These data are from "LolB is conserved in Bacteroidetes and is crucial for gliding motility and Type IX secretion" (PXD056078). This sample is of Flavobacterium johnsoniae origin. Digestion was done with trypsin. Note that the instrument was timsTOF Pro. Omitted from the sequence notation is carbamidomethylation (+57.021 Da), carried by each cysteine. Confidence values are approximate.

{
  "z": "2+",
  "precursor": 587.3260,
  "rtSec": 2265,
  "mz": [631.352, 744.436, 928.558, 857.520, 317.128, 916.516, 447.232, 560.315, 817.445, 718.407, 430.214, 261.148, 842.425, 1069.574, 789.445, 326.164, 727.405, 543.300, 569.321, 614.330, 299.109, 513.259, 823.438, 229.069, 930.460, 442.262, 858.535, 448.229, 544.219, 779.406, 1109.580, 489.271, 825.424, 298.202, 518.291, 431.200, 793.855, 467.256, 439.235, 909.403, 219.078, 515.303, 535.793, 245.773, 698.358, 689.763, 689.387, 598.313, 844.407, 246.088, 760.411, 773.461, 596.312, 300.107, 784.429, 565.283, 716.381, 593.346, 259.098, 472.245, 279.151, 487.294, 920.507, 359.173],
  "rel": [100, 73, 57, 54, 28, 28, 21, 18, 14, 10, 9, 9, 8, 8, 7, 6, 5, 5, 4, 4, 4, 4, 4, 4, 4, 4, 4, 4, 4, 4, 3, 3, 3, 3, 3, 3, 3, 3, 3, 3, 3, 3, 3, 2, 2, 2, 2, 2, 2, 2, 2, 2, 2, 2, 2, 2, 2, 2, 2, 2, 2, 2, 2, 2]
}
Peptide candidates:
1. NMALIALGQSR (prob. 0.99)
Modified residues: none
Formula: C49H88N16O15S
Calculated mass: 1172.6336 Da
Backbone bonds with an ion: 7 of 10
Organism: Flavobacterium johnsoniae
Measured neutral mass: 1172.637 Da
Matched peaks:
- 631.352: y6
- 744.436: y7
- 928.558: y9
- 857.520: y8
- 317.128: b3
- 447.232: y4
- 560.315: y5
- 430.214: b4
- 727.405: b7
- 543.300: b5
- 614.330: b6
- 515.303: a5
- 246.088: b2
- 596.312: b6-H2O
- 300.107: b3-NH3
- 784.429: b8
Probably mixed in: EAKVDGELMASLGNSIK, 3+, precursor 587.97. Ions: y5 518.291, y7 718.407, y8 789.445, b8 842.425